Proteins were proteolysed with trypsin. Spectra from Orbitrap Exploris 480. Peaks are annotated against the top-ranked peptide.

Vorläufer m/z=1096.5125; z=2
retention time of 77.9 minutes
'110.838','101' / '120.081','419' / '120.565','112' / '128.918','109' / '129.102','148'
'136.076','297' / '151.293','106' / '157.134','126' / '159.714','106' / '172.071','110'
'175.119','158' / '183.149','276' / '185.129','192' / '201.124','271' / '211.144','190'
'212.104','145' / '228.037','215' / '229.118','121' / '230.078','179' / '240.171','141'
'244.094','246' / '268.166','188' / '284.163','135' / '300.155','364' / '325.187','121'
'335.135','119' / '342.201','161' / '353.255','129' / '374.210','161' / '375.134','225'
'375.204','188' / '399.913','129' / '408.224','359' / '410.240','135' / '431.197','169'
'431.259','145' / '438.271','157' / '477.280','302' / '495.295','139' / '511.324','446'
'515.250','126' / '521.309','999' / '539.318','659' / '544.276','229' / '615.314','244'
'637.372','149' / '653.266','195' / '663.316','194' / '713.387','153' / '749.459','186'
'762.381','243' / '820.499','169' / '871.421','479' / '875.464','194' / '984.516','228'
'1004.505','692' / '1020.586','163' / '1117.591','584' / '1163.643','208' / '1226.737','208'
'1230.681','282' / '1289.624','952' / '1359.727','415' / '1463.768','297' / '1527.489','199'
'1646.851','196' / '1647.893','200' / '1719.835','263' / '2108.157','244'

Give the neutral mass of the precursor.
Take the m/z, subtract 1.00728, multiply what remains by 2, and you get 2191.010 Da.

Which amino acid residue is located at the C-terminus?
R (arginine).

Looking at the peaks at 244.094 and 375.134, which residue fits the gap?
They sit 131.040 apart, and that matches methionine (M) (residue mass 131.040).

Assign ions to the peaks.
1004.505,y8+
1117.591,y9+
1359.727,y11+
1230.681,y10+
244.094,b2+
762.381,y6+
375.134,b3+
663.316,y5+
875.464,y7+
175.119,y1+

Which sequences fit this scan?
{"QDMVDDEELIELVEMEVR": "98%"}

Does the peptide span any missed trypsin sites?
No, none.